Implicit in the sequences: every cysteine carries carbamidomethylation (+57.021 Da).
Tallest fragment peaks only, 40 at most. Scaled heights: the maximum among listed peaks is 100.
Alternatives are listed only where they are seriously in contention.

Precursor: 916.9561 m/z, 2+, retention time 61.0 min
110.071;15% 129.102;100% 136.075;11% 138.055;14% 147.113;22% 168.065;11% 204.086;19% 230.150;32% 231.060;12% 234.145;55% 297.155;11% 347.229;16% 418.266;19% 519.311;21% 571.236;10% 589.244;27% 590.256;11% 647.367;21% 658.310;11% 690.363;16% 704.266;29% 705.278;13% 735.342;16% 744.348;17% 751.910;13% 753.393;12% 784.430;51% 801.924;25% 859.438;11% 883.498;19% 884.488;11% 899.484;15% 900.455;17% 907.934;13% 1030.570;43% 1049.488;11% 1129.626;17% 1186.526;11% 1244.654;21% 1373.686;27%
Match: DDTKEDVFVHQTAISK
Estimated confidence: firm, 99%
Could also be: none found
PTMs: none
Elemental formula: C79H125N21O29
Mass error: +1.3 ppm
Bond coverage: 14 of 15
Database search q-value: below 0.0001
Source protein: CSD domain-containing protein (DPMN_129478, A0A9D4K0K4)
Location: 42-57
Precursor neutral mass: 1831.898 Da
Assigned peaks: 147.113 [y1], 234.145 [y2], 347.229 [y3], 418.266 [y4], 519.311 [y5], 647.367 [y6], 784.430 [y7], 883.498 [y8], 1030.570 [y9], 1129.626 [y10], 1244.654 [y11], 1373.686 [y12], 801.924 [y14²⁺], 859.438 [y15²⁺], 231.060 [b2], 589.244 [b5], 704.266 [b6], 1049.488 [b9], 1186.526 [b10], 129.102 [y1-H2O], 571.236 [b5-H2O], 735.342 [b13-NH3²⁺], 907.934 [precursor-H2O²⁺], 230.150 [int(TK)], 110.071 [imm(H)]

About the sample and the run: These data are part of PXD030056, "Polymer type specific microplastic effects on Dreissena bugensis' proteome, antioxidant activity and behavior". organism=Dreissena rostriformis bugensis. The digest was prepared with trypsin. For these measurements the instrument was Q Exactive HF-X.